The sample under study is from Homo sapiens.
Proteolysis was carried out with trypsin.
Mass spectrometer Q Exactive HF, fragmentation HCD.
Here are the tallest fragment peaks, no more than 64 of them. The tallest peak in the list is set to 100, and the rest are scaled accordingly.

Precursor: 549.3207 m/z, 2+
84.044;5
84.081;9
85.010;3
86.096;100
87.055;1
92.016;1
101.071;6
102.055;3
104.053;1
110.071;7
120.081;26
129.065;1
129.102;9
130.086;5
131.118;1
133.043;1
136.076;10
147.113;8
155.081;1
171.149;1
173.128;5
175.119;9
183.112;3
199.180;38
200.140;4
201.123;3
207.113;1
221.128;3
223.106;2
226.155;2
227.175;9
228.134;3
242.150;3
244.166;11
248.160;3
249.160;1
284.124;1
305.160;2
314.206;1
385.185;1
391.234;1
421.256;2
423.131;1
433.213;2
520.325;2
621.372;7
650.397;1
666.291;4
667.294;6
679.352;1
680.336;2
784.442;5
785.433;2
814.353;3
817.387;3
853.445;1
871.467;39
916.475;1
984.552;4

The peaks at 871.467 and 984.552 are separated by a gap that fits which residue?
Subtraction gives 113.085, which matches the residue mass of leucine or isoleucine (L/I) (113.084).

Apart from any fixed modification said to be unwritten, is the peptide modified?
No reportable modification.

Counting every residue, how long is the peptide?
A total of 9 residues.

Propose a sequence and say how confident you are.
IISYTVVFR
P(correct): 99%

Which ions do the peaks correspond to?
imm(L/I) (86.10); y7 (871.47); a2 (199.18); imm(F) (120.08); imm(Y) (136.08); y1 (175.12); b2 (227.18); y5 (621.37); IS-CO internal (173.13); y6 (784.44); y8 (984.55); IS-H2O internal (183.11); IS internal (201.12); y4 (520.33); y3 (421.26); y2-NH3 (305.16); b3 (314.21)